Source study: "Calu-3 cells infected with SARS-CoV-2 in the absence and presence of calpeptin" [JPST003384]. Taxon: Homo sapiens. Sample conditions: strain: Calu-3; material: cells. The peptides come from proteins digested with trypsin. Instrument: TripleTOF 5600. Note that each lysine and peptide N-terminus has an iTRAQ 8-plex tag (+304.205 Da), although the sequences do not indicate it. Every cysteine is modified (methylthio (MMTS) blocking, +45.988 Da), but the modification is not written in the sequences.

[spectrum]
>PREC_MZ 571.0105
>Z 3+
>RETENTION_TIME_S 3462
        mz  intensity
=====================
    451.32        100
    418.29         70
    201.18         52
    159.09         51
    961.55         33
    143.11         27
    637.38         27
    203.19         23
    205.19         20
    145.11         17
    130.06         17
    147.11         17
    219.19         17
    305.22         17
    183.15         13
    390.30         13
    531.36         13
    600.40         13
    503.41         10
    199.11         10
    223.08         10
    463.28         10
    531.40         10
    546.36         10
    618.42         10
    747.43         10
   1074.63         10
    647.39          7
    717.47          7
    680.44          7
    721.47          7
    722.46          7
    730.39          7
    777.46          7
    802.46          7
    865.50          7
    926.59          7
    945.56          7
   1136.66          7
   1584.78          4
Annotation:
y1: 451.32
y4: 865.50
b1: 418.29
b3: 618.42
b4: 717.47
b6: 961.55
b7: 1074.63
b3-H2O: 600.40
a1: 390.30
imm W: 159.09
Plausible peptides: {"LISVEDLWK": "near certain, 99%"}
Monoisotopic mass: 1710.0177 Da
Bonds covered: 7 of 8
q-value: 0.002
Protein match: Stromal interaction molecule 1 (STIM1, Q13586)